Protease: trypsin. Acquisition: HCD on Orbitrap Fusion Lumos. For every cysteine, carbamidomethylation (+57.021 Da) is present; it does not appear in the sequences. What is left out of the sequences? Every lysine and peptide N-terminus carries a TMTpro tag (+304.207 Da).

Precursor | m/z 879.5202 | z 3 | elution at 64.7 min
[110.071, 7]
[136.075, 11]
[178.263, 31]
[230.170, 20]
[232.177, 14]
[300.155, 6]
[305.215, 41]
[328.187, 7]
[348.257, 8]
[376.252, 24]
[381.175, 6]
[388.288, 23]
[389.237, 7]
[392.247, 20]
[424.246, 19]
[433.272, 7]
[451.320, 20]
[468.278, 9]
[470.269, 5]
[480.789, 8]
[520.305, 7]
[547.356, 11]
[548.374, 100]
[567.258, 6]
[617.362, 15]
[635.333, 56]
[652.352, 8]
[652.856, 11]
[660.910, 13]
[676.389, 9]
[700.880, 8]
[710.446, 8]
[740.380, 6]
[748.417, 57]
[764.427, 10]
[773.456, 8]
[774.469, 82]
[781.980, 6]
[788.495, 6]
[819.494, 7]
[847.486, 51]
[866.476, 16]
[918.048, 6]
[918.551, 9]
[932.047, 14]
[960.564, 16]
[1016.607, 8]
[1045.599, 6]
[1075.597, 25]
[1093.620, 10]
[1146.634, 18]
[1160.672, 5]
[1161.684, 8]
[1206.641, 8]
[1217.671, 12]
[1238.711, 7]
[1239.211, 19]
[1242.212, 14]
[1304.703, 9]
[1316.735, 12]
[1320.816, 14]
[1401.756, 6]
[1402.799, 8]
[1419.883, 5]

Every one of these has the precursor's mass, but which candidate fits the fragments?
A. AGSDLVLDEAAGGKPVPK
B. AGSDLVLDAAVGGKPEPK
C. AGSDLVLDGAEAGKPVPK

B (AGSDLVLDAAVGGKPEPK).

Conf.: very strong, 99%
Annotated peaks: 300.155 (int. LDA) | 305.215 (cleaved tag) | 328.187 (int. DLV) | 348.257 (a1) | 376.252 (b1) | 433.272 (b2) | 451.320 (y1) | 520.305 (b3) | 547.356 (int. GGK) | 548.374 (y2) | 635.333 (b4) | 660.910 (y7^2) | 710.446 (y8^2) | 748.417 (b5) | 774.469 (y4) | 819.494 (a6) | 847.486 (b6) | 932.047 (b14^2) | 960.564 (b7) | 1075.597 (b8) | 1093.620 (b17^2) | 1146.634 (b9) | 1217.671 (b10) | 1316.735 (b11) | 1320.816 (y7) | 1419.883 (y8)